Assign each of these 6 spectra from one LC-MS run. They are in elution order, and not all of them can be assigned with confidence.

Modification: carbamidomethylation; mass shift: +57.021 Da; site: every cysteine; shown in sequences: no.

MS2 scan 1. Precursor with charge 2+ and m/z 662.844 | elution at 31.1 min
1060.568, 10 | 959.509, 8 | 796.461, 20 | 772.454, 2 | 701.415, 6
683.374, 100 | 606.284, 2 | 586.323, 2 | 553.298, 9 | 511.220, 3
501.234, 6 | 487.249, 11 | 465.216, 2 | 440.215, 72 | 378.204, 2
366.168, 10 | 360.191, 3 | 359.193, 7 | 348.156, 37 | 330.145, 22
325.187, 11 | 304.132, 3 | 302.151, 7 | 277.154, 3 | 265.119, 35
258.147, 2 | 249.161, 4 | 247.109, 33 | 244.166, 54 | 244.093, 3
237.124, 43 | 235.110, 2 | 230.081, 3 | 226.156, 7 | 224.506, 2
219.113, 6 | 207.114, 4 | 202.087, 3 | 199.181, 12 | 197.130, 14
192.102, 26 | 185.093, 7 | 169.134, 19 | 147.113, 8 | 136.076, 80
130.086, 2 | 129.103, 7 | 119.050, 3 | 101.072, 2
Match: no reliable match

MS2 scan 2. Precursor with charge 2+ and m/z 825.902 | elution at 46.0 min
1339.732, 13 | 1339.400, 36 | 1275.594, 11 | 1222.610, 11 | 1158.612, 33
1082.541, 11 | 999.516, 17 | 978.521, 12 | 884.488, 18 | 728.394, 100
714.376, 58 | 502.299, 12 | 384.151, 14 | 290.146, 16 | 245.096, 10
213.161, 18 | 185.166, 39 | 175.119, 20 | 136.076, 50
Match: VLYEM[Oxidation]DGVPEE[Methyl]LAR [more likely than not]; else VLYEM[Oxidation]DGVPE[Methyl]ELAR [less likely]
Localization is not certain.
Ions assigned (first sequence): immonium Y at 136.076, y(1) at 175.119, a(2) at 185.166, b(2) at 213.161, y(4) at 502.299, y(6) at 728.394, y(8) at 884.488, y(9) at 999.516, y(11) at 1275.594

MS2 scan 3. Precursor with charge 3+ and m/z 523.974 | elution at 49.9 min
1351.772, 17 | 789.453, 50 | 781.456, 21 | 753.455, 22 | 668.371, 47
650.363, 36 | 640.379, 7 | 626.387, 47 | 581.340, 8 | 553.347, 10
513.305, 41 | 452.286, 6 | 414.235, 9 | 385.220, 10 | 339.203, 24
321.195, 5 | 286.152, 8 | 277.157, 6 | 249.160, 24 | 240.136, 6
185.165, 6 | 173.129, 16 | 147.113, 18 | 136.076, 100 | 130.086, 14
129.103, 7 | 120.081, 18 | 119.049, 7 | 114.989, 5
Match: ERVPVSIYLVN[Ammonia-loss]GIK [more likely than not]
Ions assigned: y(1)-18 at 129.103, y(1)-17 at 130.086, immonium Y at 136.076, y(1) at 147.113, int. IY-28 at 249.160, int. IY at 277.157, b(2) at 286.152, b(3) at 385.220, y(4) at 414.235, y(5) at 513.305, a(5) at 553.347, b(5) at 581.340, y(6) at 626.387, a(6) at 640.379, b(6)-18 at 650.363, b(6) at 668.371, b(7) at 781.456, y(7) at 789.453

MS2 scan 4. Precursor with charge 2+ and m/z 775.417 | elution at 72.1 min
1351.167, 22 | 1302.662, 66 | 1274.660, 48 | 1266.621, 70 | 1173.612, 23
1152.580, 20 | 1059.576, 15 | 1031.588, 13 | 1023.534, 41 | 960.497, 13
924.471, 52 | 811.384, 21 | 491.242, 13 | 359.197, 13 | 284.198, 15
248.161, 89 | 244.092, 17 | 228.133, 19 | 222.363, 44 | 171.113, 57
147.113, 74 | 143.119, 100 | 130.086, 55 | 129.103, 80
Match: unidentified

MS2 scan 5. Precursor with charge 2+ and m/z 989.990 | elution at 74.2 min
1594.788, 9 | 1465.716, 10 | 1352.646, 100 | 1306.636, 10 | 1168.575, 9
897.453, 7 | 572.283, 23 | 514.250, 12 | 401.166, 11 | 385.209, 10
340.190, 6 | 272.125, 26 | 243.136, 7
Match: GDVIELPSGS[Formyl]VPIDFSYR [less likely]; else GDVIELPS[Formyl]GSVPIDFSYR [less likely]
Localization is not certain.
Ions assigned (first sequence): int. IE at 243.136, b(3) at 272.125, int. ELP at 340.190, b(4) at 385.209, b(5) at 514.250, y(4) at 572.283, y(7) at 897.453, y(10) at 1168.575, y(12) at 1352.646, y(13) at 1465.716, y(14) at 1594.788

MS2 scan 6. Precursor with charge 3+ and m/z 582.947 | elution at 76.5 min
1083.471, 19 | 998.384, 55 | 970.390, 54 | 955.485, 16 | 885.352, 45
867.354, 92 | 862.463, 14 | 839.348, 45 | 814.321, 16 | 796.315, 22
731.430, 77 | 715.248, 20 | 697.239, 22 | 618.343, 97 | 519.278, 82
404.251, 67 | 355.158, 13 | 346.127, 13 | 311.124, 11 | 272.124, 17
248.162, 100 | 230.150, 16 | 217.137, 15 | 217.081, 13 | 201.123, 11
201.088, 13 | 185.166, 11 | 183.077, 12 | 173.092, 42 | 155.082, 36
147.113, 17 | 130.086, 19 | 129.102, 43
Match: EAFSEEVAMLVDGVTK and a sodium ion in place of a proton (+21.982 Da), position not fixed by the fragments [highly likely]
Ions assigned: y(1)-18 at 129.102, y(1)-17 at 130.086, y(1) at 147.113, a(2) at 173.092, b(2)-18 at 183.077, b(2) at 201.088, int. VT at 201.123, y(2)-18 at 230.150, y(2) at 248.162, int. VDG at 272.124, y(4) at 404.251, y(5) at 519.278, y(6) at 618.343, b(6)-18 at 697.239, b(6) at 715.248, y(7) at 731.430, b(7)-18 at 796.315, b(7) at 814.321, y(8) at 862.463, b(8)-18 at 867.354, b(8) at 885.352, b(9)-18 at 998.384

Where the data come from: The protein sample was treated with trypsin for digestion. Peptide fragmentation: HCD.